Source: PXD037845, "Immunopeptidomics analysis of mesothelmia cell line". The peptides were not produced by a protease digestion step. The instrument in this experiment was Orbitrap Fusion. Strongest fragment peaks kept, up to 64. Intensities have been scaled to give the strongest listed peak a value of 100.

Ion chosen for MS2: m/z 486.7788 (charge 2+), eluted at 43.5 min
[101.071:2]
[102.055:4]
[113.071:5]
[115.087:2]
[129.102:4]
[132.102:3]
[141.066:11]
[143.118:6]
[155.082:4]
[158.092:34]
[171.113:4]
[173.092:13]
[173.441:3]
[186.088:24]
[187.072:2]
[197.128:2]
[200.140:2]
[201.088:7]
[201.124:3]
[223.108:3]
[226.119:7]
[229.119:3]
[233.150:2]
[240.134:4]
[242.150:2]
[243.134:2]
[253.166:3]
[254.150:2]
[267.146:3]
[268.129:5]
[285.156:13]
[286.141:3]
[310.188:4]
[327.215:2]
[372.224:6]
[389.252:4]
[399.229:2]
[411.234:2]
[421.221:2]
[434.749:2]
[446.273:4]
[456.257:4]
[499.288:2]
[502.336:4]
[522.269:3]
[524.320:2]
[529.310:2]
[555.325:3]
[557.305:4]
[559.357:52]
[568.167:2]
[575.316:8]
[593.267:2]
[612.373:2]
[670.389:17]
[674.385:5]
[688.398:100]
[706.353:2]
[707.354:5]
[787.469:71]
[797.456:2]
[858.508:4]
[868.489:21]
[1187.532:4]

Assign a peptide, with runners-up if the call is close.
NAVEGLRTL
How sure: secure, 99%

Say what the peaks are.
688.398 y6, 787.469 y7, 559.357 y5, 158.092 a2, 186.088 b2, 670.389 y6-H2O, 285.156 b3, 143.118 int(AV-CO), 372.224 y3-NH3, 268.129 b3-NH3, 102.055 immonium E, 389.252 y3, 456.257 int(EGLR), 858.508 y8, 502.336 y4, 171.113 int(AV), 286.141 int(VEG), 201.124 int(VE-CO), 229.119 int(VE), 132.102 y1, 267.146 b3-H2O, 233.150 y2, 327.215 int(GLR), 187.072 int(EG)

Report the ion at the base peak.
For m/z 688.398, the assignment is y6: the last 6 residues (EGLRTL), charge 1+.